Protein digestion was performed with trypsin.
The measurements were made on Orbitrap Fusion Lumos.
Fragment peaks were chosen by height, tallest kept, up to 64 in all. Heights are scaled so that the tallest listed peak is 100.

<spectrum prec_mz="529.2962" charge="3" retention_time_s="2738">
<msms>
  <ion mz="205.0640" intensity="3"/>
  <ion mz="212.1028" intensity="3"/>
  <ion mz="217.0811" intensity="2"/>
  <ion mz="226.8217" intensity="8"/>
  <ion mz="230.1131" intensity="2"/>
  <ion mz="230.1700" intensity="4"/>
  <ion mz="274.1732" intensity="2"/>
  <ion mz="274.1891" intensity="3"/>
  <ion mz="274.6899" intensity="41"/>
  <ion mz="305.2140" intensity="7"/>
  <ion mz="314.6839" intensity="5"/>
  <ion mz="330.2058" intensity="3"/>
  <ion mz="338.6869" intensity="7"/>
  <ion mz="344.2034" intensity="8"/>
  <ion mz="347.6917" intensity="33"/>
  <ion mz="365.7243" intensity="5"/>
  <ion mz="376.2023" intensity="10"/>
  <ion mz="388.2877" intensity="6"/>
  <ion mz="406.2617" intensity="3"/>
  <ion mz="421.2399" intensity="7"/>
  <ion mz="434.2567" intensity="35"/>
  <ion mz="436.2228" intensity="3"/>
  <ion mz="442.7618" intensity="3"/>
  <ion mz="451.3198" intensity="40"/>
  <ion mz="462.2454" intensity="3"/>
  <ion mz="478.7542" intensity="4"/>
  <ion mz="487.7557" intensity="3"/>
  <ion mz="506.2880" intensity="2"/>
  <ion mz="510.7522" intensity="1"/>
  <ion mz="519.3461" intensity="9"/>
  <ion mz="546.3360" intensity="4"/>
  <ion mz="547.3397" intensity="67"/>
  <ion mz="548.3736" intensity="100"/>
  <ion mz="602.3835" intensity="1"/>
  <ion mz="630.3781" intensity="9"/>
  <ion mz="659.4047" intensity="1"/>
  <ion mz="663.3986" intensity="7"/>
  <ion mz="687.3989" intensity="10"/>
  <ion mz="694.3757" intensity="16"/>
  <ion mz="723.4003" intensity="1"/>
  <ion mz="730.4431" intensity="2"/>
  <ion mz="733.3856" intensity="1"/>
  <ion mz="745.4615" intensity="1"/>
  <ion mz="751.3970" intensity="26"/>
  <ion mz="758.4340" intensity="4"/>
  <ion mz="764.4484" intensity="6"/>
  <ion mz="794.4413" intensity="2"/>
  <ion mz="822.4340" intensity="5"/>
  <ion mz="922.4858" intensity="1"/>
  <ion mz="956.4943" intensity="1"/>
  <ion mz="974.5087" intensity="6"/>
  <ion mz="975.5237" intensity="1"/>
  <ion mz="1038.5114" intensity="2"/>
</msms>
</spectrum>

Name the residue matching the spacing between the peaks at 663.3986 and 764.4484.
gap=101.0498; residue=threonine (T); residue mass=101.0477

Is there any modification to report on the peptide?
Yes. Mods: a TMTpro tag on the N-terminus, oxidation on M3 and a TMTpro tag on K9.

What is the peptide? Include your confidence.
(tmtpro)-EIM(ox)GATDPK(tmtpro)
Probability correct: 99%
Alternatives: nothing close

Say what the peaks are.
[(451.3198, "y1"), (548.3736, "y2"), (274.6899, "y2++"), (663.3986, "y3"), (764.4484, "y4"), (434.2567, "b1"), (547.3397, "b2"), (694.3757, "b3"), (751.3970, "b4"), (822.4340, "b5"), (1038.5114, "b7"), (630.3781, "b3-CH4SO"), (687.3989, "b4-CH4SO"), (733.3856, "b4-H2O"), (758.4340, "b5-CH4SO"), (974.5087, "b7-CH4SO"), (406.2617, "a1"), (519.3461, "a2"), (723.4003, "a4"), (794.4413, "a5"), (205.0640, "internal-M(ox)G"), (212.1028, "internal-GAT-H2O"), (217.0811, "internal-TD"), (230.1131, "internal-GAT"), (305.2140, "cleaved tag")]

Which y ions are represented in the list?
y1, y2, y3 and y4.

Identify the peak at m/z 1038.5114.
Peak at m/z 1038.5114, assigned b7: the first 7 residues (EIMGATD), charge 1+.

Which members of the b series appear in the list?
b1, b2, b3, b4, b5 and b7.